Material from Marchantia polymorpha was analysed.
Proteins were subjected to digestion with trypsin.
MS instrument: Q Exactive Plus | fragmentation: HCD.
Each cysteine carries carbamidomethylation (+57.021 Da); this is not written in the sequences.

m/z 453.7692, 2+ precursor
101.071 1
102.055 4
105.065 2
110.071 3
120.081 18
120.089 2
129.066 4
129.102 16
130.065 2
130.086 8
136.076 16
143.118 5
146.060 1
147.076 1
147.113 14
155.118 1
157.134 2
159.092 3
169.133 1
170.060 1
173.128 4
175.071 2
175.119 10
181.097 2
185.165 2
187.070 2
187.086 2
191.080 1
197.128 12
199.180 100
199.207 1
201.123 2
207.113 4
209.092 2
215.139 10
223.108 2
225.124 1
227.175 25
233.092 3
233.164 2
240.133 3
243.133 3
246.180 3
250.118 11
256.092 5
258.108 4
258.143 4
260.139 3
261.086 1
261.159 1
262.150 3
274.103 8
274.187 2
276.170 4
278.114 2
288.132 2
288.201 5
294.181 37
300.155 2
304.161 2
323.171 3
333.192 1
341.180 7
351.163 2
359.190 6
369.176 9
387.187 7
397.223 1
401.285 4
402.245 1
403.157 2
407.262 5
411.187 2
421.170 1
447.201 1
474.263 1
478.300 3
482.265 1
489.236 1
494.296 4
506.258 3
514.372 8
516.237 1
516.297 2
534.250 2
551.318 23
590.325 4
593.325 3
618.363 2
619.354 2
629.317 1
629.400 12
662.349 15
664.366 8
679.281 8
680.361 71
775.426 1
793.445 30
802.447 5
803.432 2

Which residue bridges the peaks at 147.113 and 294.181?
Gap of 147.068 observed, consistent with residue mass 147.068 for phenylalanine (F).

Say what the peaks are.
y(1)	147.113
y(2)	294.181
y(3)	407.262
y(4)	494.296
y(5)	551.318
y(6)	680.361
y(7)	793.445
y(7)^2	397.223
b(2)	227.175
y(1)-H2O	129.102
y(1)-NH3	130.086
y(2)-H2O	276.170
y(6)-H2O	662.349
y(7)-H2O	775.426
b(5)-H2O	482.265
a(2)	199.180
internal-SI-CO	173.128
internal-EG	187.070
internal-SI	201.123
internal-LE-CO	215.139
internal-LE-H2O	225.124
internal-IF-CO	233.164
internal-GSI-H2O	240.133
internal-LE	243.133
internal-EGS-H2O	256.092
internal-GSI	258.143
internal-IF	261.159
internal-EGS	274.103
internal-LEG	300.155
internal-LEGS	387.187
imm(E)	102.055
imm(F)	120.081

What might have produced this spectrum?
LLEGSIFK (prob. 99%)

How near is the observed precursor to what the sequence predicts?
The deviation from the calculated m/z of 453.7684 is +1.8 ppm.

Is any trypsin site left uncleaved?
No missed sites.

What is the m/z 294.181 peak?
Ion: y(2). m/z: 294.181. Corresponds to the last 2 residues (FK), charge 1+.

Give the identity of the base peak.
It is a(2) at m/z 199.180: the first 2 residues (LL), charge 1+, minus CO.